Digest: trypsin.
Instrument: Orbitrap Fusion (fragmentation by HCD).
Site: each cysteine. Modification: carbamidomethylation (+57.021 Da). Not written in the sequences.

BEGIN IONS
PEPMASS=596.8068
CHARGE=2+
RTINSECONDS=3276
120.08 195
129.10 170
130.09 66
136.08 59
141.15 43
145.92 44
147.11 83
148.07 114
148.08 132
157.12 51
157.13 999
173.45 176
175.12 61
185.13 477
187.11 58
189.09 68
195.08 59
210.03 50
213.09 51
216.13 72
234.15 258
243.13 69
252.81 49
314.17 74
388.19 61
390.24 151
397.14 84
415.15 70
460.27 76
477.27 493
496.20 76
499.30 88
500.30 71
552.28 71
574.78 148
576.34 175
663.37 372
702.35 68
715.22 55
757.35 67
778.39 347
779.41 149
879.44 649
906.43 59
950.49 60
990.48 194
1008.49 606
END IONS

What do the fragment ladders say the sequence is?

For the precursor at m/z 596.8068 in charge state 2+, the neutral mass is 1191.599 Da.

y ions in order from the C-terminus, measured from water plus a proton (19.018):
y1 147.11: +128.09 = K
y2 234.15: +87.04 = S
y? 390.24: +156.09 = maybe R, or G + V; order not shown
y? 477.27: +87.03 = S
y? 576.34: +99.07 = V
y? 663.37: +87.03 = S
y? 778.39: +115.02 = D
y? 879.44: +101.05 = T
y? 1008.49: +129.05 = E
Intact peptide (MH+) less the final y ion: 184.12 = maybe A + L/I; order not shown

We read the b series from the N-terminus, starting from a proton (1.007):
b2 185.13: +184.12 = maybe A + L/I; order not shown
b3 314.17: +129.04 = E

Result: <gap 184.12>ETDSVS<gap 156.09>SK, incomplete where a mass is shown.

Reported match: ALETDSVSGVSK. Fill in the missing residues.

AL weighs 184.121, for the gap of 184.12.
GV weighs 156.090, for the gap of 156.09.
The whole peptide comes to 1191.598 Da, against 1191.599 measured.

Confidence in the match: 0.99
Fragment ions: 129.10 = y1-H2O+ | 130.09 = y1-NH3+ | 147.11 = y1+ | 157.13 = a2+ | 185.13 = b2+ | 187.11 = internal-SV | 216.13 = y2-H2O+ | 234.15 = y2+ | 243.13 = internal-LE | 314.17 = b3+ | 390.24 = y4+ | 477.27 = y5+ | 552.28 = y11-H2O++ | 576.34 = y6+ | 663.37 = y7+ | 778.39 = y8+ | 879.44 = y9+ | 990.48 = y10-H2O+ | 1008.49 = y10+